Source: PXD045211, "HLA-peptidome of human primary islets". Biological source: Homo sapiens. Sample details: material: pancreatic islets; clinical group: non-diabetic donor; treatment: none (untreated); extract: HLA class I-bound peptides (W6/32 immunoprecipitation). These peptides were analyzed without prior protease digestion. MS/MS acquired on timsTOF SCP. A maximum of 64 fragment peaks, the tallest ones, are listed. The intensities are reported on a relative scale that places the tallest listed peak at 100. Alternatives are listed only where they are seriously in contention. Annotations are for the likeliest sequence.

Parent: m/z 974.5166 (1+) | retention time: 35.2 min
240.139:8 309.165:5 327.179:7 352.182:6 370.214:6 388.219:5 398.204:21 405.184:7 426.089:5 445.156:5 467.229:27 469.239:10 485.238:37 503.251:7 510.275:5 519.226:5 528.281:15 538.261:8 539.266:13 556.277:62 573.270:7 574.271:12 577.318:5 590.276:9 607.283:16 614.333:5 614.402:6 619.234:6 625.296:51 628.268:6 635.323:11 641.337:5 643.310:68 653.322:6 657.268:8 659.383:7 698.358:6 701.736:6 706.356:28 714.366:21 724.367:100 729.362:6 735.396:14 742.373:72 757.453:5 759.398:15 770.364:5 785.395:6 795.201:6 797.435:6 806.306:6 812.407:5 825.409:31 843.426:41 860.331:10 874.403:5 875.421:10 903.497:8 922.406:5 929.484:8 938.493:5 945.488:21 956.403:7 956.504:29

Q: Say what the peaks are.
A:
577.318 → y6
735.396 → y8
903.497 → y10
240.139 → b3
327.179 → b4
398.204 → b5
485.238 → b6
556.277 → b7
643.310 → b8
742.373 → b9
843.426 → b10
467.229 → b6-H2O
538.261 → b7-H2O
625.296 → b8-H2O
724.367 → b9-H2O
825.409 → b10-H2O
370.214 → a5
528.281 → a7
956.504 → parent-H2O

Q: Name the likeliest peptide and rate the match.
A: APASASASVTL (99%)

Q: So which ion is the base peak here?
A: Peak m/z 724.367 -> b9-H2O: the first 9 residues (APASASASV), charge 1+ after loss of water.

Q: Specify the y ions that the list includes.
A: y6, y8 and y10.

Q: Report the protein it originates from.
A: Peroxisomal biogenesis factor 39 (PEX39, Q5I0X4), residues 11 to 21.